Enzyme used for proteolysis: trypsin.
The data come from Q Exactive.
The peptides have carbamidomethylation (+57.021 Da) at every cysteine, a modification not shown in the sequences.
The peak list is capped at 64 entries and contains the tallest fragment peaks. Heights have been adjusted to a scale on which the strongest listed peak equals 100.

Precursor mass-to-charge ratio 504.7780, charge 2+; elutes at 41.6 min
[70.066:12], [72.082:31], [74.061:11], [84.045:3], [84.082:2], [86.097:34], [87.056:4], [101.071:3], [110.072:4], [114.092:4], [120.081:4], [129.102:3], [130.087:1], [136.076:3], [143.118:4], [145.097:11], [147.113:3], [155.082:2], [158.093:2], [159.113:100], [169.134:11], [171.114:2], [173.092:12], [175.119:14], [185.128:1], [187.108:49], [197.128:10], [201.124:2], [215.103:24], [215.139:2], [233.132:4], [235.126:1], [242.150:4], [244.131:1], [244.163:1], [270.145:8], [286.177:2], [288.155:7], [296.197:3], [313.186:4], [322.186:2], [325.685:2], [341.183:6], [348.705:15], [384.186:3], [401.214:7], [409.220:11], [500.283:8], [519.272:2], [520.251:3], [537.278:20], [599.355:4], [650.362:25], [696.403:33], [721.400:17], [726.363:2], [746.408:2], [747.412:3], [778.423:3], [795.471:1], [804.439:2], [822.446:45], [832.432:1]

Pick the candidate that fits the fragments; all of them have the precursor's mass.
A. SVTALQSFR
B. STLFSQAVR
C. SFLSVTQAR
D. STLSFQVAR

SVTALQSFR, labeled A.

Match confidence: near certain
Peak annotations:
| m/z | ion |
|---|---|
| 72.08 | immonium V |
| 74.06 | immonium T |
| 84.05 | immonium Q-NH3 |
| 86.10 | immonium L/I |
| 101.07 | immonium Q |
| 120.08 | immonium F |
| 145.10 | int(TA-CO) |
| 155.08 | int(TA-H2O) |
| 158.09 | y_1-NH3 |
| 159.11 | a_2 |
| 173.09 | int(TA) |
| 175.12 | y_1 |
| 185.13 | int(AL) |
| 187.11 | b_2 |
| 201.12 | int(VT) |
| 242.15 | int(LQ) |
| 270.15 | b_3-H2O |
| 286.18 | int(TAL) |
| 288.16 | b_3 |
| 313.19 | int(ALQ) |
| 322.19 | y_2 |
| 325.69 | y_5 2+ |
| 341.18 | b_4-H2O |
| 409.22 | y_3 |
| 519.27 | y_4-H2O |
| 520.25 | y_4-NH3 |
| 537.28 | y_4 |
| 650.36 | y_5 |
| 721.40 | y_6 |
| 804.44 | y_7-H2O |
| 822.45 | y_7 |